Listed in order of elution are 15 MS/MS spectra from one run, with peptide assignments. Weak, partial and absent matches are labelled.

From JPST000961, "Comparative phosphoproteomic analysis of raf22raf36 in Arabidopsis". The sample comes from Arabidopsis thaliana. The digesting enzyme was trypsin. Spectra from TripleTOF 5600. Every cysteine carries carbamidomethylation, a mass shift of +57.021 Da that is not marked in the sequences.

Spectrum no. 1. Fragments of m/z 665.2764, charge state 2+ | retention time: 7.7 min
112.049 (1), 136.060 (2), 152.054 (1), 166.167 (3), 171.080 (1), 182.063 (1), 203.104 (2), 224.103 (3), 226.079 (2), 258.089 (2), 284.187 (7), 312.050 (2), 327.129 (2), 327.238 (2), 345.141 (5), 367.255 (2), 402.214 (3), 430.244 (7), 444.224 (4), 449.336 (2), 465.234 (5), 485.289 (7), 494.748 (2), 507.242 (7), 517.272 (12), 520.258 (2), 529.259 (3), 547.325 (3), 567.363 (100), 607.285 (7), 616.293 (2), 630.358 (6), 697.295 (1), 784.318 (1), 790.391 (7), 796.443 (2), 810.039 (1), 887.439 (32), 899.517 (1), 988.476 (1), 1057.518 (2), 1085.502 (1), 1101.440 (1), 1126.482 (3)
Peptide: SSS[Phospho]TPCLSPTGR (fairly confident, 85%); S[Phospho]SSTPCLSPTGR (doubtful, 5%); SS[Phospho]STPCLSPTGR (doubtful, 5%)
Interpreted peaks under the best match:
345.141: b4-H3PO4
430.244: y4
444.224: y8++
494.748: y9++
517.272: y5
529.259: y10-H3PO4++
616.293: precursor-H3PO4++
630.358: y6
790.391: y7
887.439: y8
1057.518: y10-H3PO4

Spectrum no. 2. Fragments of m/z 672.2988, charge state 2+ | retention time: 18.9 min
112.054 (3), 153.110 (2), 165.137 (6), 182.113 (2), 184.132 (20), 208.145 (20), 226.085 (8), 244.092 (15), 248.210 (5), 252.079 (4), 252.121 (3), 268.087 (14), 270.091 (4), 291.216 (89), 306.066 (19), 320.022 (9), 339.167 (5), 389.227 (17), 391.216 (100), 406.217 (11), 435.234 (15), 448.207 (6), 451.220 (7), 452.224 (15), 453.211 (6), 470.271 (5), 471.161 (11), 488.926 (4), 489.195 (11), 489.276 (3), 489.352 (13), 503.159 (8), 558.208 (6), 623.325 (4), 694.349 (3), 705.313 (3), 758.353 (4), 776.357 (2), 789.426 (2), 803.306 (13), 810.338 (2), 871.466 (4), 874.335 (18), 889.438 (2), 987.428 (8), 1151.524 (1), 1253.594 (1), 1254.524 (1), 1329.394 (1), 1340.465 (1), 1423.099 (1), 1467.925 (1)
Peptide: ENIIASASS[Phospho]PM[Oxidation]K (fairly confident, 85%)
Interpreted peaks:
226.085: b2-H2O
244.092: b2
339.167: b3-H2O
470.271: b4
558.208: y4
623.325: precursor-H3PO4++
705.313: y7-H3PO4
776.357: y8-H3PO4
803.306: y7
874.335: y8
889.438: y9-H3PO4
987.428: y9

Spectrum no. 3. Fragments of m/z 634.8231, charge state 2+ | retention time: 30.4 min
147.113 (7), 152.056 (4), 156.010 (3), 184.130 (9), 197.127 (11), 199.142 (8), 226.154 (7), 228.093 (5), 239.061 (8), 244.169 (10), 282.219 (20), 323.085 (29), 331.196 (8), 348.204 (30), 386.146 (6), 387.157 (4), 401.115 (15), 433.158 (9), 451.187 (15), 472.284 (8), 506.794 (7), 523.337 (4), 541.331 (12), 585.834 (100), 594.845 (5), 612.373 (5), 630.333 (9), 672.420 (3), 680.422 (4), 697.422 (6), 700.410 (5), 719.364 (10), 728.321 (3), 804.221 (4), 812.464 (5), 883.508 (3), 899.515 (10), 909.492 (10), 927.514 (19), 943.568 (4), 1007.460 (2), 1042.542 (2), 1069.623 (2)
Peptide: TGS[Phospho]FVRPISPK (fairly confident, 85%); T[Phospho]GSFVRPISPK (doubtful, 10%)
Interpreted peaks under the best match:
147.113: y1
226.154: y2-H2O
244.169: y2
331.196: y3
472.284: y8++
506.794: y9-H3PO4++
541.331: y5
585.834: precursor-H3PO4++
630.333: b6-H3PO4
680.422: y6-NH3
697.422: y6
728.321: b6
927.514: b9-H3PO4
943.568: y8
1007.460: b9-H2O
1069.623: y10-H3PO4

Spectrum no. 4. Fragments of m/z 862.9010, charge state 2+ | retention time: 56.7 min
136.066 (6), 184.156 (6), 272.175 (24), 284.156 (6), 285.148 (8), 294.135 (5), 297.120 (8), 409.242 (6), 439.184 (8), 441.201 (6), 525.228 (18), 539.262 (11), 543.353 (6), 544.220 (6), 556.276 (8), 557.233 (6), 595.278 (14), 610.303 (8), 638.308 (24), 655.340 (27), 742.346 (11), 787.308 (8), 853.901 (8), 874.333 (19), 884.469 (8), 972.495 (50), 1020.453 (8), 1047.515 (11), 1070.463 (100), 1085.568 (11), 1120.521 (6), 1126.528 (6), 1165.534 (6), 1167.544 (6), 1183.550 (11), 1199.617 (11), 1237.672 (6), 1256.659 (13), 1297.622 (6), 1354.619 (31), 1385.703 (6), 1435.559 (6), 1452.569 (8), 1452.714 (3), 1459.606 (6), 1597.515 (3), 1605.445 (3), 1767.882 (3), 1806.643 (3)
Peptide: AAVEGNLPVSGQYS[Phospho]PR (confident, 99%)
Interpreted peaks:
272.175: y2
525.228: b6-NH3
638.308: b7-NH3
655.340: b7
742.346: y13++
787.308: y6
853.901: precursor-H2O++
874.333: y7
972.495: y9-H3PO4
1070.463: y9
1085.568: y10-H3PO4
1165.534: y10-H2O
1183.550: y10
1199.617: y11-H3PO4
1256.659: y12-H3PO4
1354.619: y12
1385.703: y13-H3PO4
1452.714: b15-H3PO4

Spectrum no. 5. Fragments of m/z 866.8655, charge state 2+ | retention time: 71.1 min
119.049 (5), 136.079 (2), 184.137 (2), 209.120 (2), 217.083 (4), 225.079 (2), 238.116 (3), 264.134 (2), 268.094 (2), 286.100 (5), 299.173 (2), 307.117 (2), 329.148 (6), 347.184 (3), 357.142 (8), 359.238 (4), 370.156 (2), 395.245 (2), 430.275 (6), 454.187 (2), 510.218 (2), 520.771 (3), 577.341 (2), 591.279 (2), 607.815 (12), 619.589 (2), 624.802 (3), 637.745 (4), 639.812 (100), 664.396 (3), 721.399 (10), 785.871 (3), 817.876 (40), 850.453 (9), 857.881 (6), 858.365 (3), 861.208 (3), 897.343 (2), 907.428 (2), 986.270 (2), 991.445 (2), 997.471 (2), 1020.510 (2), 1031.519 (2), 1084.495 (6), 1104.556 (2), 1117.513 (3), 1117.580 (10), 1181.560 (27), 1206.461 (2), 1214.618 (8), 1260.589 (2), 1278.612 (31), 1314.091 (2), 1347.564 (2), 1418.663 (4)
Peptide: SES[Phospho]APPSM[Oxidation]EGSFAALR (fairly confident, 90%); S[Phospho]ESAPPSM[Oxidation]EGSFAALR (doubtful, 5%)
Interpreted peaks under the best match:
217.083: b2
286.100: b3-H3PO4
357.142: b4-H3PO4
359.238: y3
430.275: y4
454.187: b5-H3PO4
577.341: y5
591.279: y11++
639.812: y12++
721.399: y7
817.876: precursor-H3PO4++
850.453: y8
858.365: precursor-NH3++
997.471: y9
1020.510: y10-CH4SO
1084.495: y10
1181.560: y11
1214.618: y12-CH4SO
1260.589: y12-H2O
1278.612: y12
1347.564: b14-H3PO4
1418.663: y14-H3PO4

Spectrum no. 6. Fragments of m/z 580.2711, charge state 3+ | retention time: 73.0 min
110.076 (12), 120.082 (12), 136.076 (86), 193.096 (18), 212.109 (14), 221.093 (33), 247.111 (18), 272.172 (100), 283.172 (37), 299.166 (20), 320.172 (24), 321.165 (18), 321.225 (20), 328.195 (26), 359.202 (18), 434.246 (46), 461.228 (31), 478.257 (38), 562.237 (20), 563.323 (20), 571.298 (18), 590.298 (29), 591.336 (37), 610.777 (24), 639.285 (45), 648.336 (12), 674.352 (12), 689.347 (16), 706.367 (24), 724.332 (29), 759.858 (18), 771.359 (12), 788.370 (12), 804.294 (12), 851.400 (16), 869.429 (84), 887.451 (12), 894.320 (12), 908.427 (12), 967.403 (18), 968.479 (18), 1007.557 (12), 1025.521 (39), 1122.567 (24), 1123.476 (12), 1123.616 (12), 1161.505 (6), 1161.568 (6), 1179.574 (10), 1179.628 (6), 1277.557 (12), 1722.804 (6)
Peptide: YGAGIGPGVYDIHS[Phospho]PR (confident, 99%)
Interpreted peaks:
136.076: Imm-Y
193.096: a2
221.093: b2
272.172: y2
478.257: y4-H3PO4
590.298: y11-H3PO4++
591.336: y5-H3PO4
610.777: y10++
639.285: y11++
706.367: y6-H3PO4
724.332: y13++
759.858: y14++
788.370: y15++
869.429: y7-H3PO4
967.403: y7
1025.521: y9-H3PO4
1122.567: y10-H3PO4
1123.476: y9
1179.574: y11-H3PO4
1277.557: y11

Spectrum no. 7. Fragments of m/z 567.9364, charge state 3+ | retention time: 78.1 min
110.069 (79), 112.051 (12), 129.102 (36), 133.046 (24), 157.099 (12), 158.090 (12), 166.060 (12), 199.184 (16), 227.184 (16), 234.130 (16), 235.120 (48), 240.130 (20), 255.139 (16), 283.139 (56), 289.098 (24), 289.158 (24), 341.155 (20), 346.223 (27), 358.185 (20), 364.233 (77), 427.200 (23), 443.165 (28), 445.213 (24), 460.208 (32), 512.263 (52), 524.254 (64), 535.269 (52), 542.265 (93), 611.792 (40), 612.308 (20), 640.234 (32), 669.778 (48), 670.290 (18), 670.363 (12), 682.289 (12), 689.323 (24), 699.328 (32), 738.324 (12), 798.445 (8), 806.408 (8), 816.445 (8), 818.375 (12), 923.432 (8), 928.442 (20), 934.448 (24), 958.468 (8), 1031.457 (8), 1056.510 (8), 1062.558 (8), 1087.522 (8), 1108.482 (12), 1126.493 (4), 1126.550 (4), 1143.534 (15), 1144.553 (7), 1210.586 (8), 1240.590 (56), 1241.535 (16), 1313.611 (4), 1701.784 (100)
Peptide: IIHPGQCQKPSS[Phospho]GGR (fairly confident, 85%); IIHPGQCQKPS[Phospho]SGGR (doubtful, 15%)
Interpreted peaks under the best match:
110.069: Imm-H
158.090: y1-NH3
199.184: a2
283.139: int PGQ
289.158: y3
346.223: b3-H2O
358.185: y4-H3PO4
364.233: b3
443.165: int PGQC
445.213: y5-H3PO4
535.269: precursor-H3PO4+++
542.265: y6-H3PO4
640.234: y6
669.778: y12++
670.363: y7-H3PO4
689.323: y13-H3PO4++
738.324: y13++
806.408: b7
934.448: b8
958.468: y9-H3PO4
1062.558: b9
1143.534: y11-H3PO4
1240.590: y12-H3PO4
1701.784: precursor

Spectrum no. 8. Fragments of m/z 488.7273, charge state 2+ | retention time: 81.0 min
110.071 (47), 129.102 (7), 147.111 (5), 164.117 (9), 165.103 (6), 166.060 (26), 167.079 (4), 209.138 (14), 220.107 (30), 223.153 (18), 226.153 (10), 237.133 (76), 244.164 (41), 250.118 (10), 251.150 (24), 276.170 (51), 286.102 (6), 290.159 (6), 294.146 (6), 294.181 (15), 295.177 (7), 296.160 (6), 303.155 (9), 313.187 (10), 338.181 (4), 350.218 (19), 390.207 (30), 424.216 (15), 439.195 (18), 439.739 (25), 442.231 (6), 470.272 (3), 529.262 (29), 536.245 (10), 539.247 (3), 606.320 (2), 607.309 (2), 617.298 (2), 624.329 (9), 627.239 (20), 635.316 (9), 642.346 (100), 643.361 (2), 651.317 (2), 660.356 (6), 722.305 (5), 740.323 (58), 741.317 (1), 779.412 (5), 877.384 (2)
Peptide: VHLSES[Phospho]PK (confident, 98%)
Interpreted peaks:
110.071: Imm-H
129.102: y1-H2O
147.111: y1
209.138: a2
223.153: int HL-CO
226.153: y2-H2O
237.133: b2
244.164: y2
251.150: int HL
313.187: y3-H3PO4
338.181: int HLS
350.218: b3
390.207: y7-H3PO4++
439.195: y7++
439.739: precursor-H3PO4++
442.231: y4-H3PO4
529.262: y5-H3PO4
627.239: y5
635.316: b6-H3PO4
642.346: y6-H3PO4
722.305: y6-H2O
740.323: y6
779.412: y7-H3PO4
877.384: y7

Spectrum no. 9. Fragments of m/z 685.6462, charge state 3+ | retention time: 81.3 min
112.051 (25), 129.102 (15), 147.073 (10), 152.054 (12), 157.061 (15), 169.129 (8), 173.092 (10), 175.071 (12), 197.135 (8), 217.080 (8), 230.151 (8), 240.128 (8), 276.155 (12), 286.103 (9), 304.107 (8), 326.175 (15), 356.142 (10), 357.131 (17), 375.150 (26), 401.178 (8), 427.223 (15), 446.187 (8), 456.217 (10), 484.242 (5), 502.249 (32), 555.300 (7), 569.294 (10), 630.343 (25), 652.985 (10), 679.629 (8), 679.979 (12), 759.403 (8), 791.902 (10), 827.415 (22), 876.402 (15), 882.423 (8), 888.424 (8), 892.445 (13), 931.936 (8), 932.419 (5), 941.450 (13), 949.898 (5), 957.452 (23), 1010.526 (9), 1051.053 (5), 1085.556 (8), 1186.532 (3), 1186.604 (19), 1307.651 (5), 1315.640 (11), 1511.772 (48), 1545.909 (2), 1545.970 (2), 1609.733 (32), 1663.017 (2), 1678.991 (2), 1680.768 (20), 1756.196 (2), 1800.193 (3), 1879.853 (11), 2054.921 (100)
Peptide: SSEAAPVETKS[Phospho]EEKPEEK (confident, 98%)
Interpreted peaks:
129.102: y1-H2O
157.061: b2-H2O
175.071: b2
217.080: int SE
230.151: int TK
276.155: y2
286.103: b3-H2O
356.142: int PEE
375.150: b4
446.187: b5
484.242: y4-H2O
502.249: y4
630.343: y5
652.985: precursor-H3PO4+++
679.629: precursor-H2O+++
791.902: y14-H3PO4++
827.415: y15-H3PO4++
876.402: y15++
888.424: y7
932.419: y16-NH3++
957.452: y8-H3PO4
1085.556: y9-H3PO4
1186.604: y10-H3PO4
1315.640: y11-H3PO4
1511.772: y13-H3PO4
1609.733: y13
1680.768: y14
2054.921: precursor

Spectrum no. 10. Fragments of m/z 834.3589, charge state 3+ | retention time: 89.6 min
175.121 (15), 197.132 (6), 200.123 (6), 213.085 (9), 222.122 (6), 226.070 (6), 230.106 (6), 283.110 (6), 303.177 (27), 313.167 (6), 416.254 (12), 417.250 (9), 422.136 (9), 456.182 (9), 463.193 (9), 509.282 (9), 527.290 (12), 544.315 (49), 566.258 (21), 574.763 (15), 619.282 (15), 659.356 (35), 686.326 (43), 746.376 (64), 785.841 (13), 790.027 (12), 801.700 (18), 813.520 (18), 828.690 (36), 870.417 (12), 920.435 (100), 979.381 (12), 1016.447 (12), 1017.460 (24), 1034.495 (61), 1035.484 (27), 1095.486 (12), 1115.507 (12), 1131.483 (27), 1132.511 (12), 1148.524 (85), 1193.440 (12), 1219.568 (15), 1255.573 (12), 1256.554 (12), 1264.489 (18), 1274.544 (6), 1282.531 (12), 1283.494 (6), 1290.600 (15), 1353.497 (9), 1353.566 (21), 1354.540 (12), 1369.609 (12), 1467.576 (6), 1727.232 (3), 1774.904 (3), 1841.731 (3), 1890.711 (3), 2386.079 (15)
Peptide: AGTENGRPSS[Phospho]SSAANNSSSDQIQR (tentative, 50%); AGTENGRPSSS[Phospho]SAANNSSSDQIQR (doubtful, 25%); AGTENGRPSSSS[Phospho]AANNSSSDQIQR (doubtful, 15%); AGTENGRPS[Phospho]SSSAANNSSSDQIQR (doubtful, 10%)
Interpreted peaks under the best match:
175.121: y1
200.123: y3-NH3++
303.177: y2
416.254: y3
527.290: y4-NH3
544.315: y4
566.258: y10-NH3++
574.763: y10++
659.356: y5
686.326: b7
746.376: y6
785.841: b17-H3PO4++
801.700: precursor-H3PO4+++
828.690: precursor-NH3+++
870.417: b9
920.435: y8
979.381: b20++
1017.460: y9-NH3
1034.495: y9
1131.483: y10-NH3
1148.524: y10
1193.440: b12-H2O
1219.568: y11
1255.573: b14-H3PO4
1264.489: b13-H2O
1282.531: b13
1290.600: y12
1353.566: b14
1369.609: b15-H3PO4
1467.576: b15

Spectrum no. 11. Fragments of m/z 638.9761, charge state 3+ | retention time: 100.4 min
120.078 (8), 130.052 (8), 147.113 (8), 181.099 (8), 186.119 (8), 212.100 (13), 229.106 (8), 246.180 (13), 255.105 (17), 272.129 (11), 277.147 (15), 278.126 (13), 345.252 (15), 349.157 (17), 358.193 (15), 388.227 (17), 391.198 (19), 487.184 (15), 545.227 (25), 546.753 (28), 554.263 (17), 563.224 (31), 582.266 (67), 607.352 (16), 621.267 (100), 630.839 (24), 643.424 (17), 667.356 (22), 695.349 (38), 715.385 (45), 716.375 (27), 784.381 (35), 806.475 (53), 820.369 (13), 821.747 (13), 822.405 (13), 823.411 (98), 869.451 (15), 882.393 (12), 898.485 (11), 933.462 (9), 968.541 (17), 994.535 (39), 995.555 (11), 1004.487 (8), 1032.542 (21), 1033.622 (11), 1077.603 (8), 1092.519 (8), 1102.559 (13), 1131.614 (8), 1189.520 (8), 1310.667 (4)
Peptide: DRFYIQPLS[Phospho]PTEAAAR (fairly confident, 90%)
Interpreted peaks:
120.078: Imm-F
255.105: b2-NH3
358.193: y7++
388.227: y4
546.753: y10++
582.266: b4
667.356: a5
695.349: b5
715.385: y7
784.381: y8-H3PO4
822.405: y14++
823.411: b6
994.535: y10-H3PO4
1092.519: y10
1102.559: b9-H3PO4

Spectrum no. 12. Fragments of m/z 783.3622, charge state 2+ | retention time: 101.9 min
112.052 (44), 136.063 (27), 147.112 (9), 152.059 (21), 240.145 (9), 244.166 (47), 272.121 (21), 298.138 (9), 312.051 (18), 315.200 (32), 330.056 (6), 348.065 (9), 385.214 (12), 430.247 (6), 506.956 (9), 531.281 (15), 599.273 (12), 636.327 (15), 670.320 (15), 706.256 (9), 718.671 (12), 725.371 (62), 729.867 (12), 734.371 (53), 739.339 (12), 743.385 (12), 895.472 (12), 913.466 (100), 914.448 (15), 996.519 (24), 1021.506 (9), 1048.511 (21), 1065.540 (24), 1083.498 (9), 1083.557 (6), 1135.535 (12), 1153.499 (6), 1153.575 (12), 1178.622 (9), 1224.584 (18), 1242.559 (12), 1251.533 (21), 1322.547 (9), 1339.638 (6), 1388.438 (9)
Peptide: AAEIST[Phospho]PERTDAPK (fairly confident, 95%); AAEIS[Phospho]TPERTDAPK (doubtful, 5%)
Interpreted peaks under the best match:
147.112: y1
244.166: y2
272.121: b3
315.200: y3
385.214: b4
531.281: y5
599.273: int PERTD
734.371: precursor-H3PO4++
739.339: y13-NH3++
895.472: y8-H2O
913.466: y8
996.519: y9-H3PO4
1083.557: y10-H3PO4
1224.584: b12-H3PO4
1251.533: b11
1322.547: b12

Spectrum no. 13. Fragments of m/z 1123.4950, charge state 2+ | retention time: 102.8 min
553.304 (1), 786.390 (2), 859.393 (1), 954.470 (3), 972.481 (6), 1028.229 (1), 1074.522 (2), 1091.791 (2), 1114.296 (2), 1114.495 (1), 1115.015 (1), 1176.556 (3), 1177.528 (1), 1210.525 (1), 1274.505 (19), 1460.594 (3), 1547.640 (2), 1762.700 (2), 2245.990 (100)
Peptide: IELQSQSWPM[Oxidation]QQSFS[Phospho]PEK (tentative, 50%); IELQSQSWPM[Oxidation]QQS[Phospho]FSPEK (doubtful, 10%)
Interpreted peaks under the best match:
553.304: b5-H2O
786.390: b7
954.470: b8-H2O
972.481: b8
1074.522: precursor-H3PO4++
1114.495: precursor-H2O++
1176.556: y10-H3PO4
1274.505: y10
1460.594: y11
1547.640: y12
1762.700: y14
2245.990: precursor

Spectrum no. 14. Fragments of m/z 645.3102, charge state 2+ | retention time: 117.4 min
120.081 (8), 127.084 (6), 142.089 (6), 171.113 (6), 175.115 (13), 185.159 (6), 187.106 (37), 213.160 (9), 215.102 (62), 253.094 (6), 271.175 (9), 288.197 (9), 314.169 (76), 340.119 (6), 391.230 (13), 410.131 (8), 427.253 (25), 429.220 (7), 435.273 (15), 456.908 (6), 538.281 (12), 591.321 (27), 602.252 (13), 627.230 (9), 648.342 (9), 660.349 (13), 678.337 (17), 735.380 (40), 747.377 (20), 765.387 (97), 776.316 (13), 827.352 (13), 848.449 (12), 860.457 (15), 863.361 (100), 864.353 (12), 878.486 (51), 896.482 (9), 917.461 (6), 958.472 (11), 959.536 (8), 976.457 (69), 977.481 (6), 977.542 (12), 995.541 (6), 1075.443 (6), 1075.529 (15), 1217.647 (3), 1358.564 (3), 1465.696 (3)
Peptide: DVVLSSS[Phospho]SFLR (leaning, 65%); DVVLSSSS[Phospho]FLR (doubtful, 30%)
Interpreted peaks under the best match:
120.081: Imm-F
187.106: a2
213.160: int VL
215.102: b2
271.175: y2-NH3
314.169: b3
427.253: b4
435.273: y3
591.321: y5-H3PO4
765.387: y7-H3PO4
863.361: y7
878.486: y8-H3PO4
976.457: y8
977.542: y9-H3PO4
1075.529: y9

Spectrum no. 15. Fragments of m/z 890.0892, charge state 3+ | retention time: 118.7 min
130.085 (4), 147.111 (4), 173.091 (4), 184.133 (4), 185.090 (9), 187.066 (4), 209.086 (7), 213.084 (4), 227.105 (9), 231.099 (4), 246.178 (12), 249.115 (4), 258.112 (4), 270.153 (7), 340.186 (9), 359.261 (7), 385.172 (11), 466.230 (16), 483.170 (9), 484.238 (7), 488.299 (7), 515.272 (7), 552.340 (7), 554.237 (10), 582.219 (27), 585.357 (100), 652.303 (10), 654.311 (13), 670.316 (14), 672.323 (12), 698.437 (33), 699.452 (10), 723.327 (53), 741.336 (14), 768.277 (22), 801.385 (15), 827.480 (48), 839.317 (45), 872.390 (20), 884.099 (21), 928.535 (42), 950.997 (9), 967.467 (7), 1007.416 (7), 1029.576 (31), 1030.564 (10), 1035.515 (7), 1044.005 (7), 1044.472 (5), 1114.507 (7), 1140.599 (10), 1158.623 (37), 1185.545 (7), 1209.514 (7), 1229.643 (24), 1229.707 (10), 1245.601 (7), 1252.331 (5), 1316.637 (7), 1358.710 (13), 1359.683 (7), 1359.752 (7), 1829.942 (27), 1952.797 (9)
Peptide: ATT[Phospho]EVGEAPATTTEAETTELPEIVK (fairly confident, 90%); AT[Phospho]TEVGEAPATTTEAETTELPEIVK (doubtful, 5%)
Interpreted peaks under the best match:
130.085: y1-NH3
147.111: y1
173.091: b2
246.178: y2
340.186: int ELP
359.261: y3
385.172: b4-H3PO4
484.238: b5-H3PO4
488.299: y4
582.219: b5
585.357: y5
670.316: b7-H3PO4
698.437: y6
741.336: b8-H3PO4
768.277: b7
827.480: y7
839.317: b8
884.099: precursor-H2O+++
928.535: y8
950.997: y18++
1007.416: b10
1029.576: y9
1035.515: y20-NH3++
1044.005: y20++
1140.599: y10-H2O
1158.623: y10
1209.514: b12
1229.643: y11
1358.710: y12
1829.942: y17
1952.797: b19-H2O